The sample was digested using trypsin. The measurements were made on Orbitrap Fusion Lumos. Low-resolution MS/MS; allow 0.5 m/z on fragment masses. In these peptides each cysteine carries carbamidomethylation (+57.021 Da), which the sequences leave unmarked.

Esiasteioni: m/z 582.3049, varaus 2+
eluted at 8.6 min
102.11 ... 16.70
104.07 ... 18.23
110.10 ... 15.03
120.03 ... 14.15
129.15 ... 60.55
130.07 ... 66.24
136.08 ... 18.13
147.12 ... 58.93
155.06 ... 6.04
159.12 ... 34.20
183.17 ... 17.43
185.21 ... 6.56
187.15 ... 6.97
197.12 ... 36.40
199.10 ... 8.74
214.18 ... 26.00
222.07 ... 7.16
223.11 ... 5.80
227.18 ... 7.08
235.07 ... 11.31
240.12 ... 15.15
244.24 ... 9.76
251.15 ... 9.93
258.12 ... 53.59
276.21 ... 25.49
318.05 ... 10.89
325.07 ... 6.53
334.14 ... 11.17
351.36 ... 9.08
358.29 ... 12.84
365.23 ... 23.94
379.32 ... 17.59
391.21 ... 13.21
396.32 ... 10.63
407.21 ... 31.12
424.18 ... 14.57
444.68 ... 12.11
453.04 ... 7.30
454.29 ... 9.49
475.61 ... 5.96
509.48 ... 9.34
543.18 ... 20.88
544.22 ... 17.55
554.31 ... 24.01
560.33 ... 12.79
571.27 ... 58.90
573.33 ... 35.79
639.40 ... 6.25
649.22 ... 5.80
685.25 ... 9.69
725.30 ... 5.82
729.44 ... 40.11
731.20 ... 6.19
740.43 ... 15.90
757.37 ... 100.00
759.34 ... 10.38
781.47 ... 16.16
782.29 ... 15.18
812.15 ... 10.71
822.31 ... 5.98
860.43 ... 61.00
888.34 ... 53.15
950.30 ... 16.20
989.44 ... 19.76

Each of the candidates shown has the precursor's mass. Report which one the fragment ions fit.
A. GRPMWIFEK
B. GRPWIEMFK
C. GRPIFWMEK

C
Totals of matched b and y ions: 9 for A, 7 for B and 14 for C.

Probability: 98%
Fragment ions:
757.37	b6
130.07	y1-NH3
129.15	y1-H2O
147.12	y1
571.27	b5
258.12	y2-H2O
888.34	b7
197.12	b2-NH3
573.33	prec-H2O²⁺
159.12	imm. W
407.21	y3
214.18	b2
276.21	y2
554.31	b5-NH3
104.07	imm. M
379.32	b6²⁺
740.43	y5 or b6-NH3
424.18	b4
120.03	imm. F
396.32	a4
509.48	b8²⁺
475.61	y7²⁺